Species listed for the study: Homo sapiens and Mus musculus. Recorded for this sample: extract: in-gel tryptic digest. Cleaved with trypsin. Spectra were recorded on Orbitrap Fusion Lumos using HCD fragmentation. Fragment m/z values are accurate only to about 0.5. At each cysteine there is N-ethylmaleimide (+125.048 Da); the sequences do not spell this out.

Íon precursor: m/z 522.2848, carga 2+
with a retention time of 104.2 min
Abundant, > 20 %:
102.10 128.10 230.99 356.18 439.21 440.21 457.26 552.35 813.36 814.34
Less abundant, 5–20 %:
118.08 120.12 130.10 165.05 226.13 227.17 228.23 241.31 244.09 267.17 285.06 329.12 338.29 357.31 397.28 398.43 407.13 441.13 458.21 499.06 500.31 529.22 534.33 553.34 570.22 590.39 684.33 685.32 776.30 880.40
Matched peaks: 118.08 = y1; 128.10 = a1; 230.99 = y2; 267.17 = b2-H2O; 285.06 = b2; 356.18 = b3; 439.21 = b4-H2O; 440.21 = b4-H2O 13C; 457.26 = b4; 458.21 = b4 13C; 552.35 = b5-H2O; 553.34 = b5-H2O 13C; 570.22 = b5; 684.33 = b6; 813.36 = b7; 814.34 = b7 13C
Best hit: [Acetyl]-LEATINELV, probable, 85% or something else, unlikely, 15%
PTMs: acetylation on the N-terminus
Formula: C46H78N10O17
Calculated monoisotopic mass: 1042.5546 Da
Explained intensity: 61%
Bonds covered: 7 of 8
Taxon: Homo sapiens